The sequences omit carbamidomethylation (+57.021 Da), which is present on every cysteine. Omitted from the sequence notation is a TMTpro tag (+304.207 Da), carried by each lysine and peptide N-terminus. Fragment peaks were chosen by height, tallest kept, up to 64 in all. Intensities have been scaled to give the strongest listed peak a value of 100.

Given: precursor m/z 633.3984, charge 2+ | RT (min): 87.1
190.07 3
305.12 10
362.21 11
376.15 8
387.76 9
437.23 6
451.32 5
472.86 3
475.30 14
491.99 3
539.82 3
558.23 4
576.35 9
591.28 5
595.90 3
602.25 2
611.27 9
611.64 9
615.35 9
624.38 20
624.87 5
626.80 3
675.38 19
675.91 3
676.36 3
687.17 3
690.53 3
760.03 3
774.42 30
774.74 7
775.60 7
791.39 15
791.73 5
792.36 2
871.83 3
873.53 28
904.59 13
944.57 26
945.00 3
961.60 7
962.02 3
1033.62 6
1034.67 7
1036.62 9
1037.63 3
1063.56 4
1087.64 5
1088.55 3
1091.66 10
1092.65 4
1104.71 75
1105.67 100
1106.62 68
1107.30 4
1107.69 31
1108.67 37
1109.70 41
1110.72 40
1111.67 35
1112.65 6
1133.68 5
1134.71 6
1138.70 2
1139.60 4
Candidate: GLTVVVAFR
Confidence: almost certain
Modifications: only the fixed ones | Chemical formula: C53[13C]7H101N13[15N]2O14 | Precursor mass error: -0.4 ppm | Matched intensity: 27% | Bond coverage: 7 of 8 | Protein: Farnesyl pyrophosphate synthase (FDPS, P14324) | Location: 127-135 | Species: Homo sapiens
Labelled peaks: y5 = 591.28, y6 = 690.53, y7 = 791.39, y8 = 904.59, b1 = 362.21, b2 = 475.30, b3 = 576.35, b4 = 675.38, b6 = 873.53, b7 = 944.57, b8 = 1091.66, y2-NH3 = 305.12, y3-NH3 = 376.15, b3-H2O = 558.23, b5 or y7-NH3 = 774.42, p-H2O++ = 624.38, b8 isotope = 1092.65

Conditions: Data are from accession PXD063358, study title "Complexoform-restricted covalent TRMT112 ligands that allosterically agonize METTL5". The sample derives from Homo sapiens. Sample details: strain: Ramos; material: cells; extract: streptavidin enrichment of probe-labelled proteins (protein-directed ABPP); method: TMT multiplex, MS3, Orbitrap; multiplexed conditions: DMSO or competitors FWG-1A, FWG-1B, FWG-2A, FWG-2B (50 µM, 3 h) followed by alkyne probes FWG-3A, FWG-3B, FWG-4A, FWG-4B (10 µM, 1 h); fraction: 01. For digestion, trypsin was used. How were the ions fragmented? By CID. The fragment scans are low resolution (about ±0.5 m/z).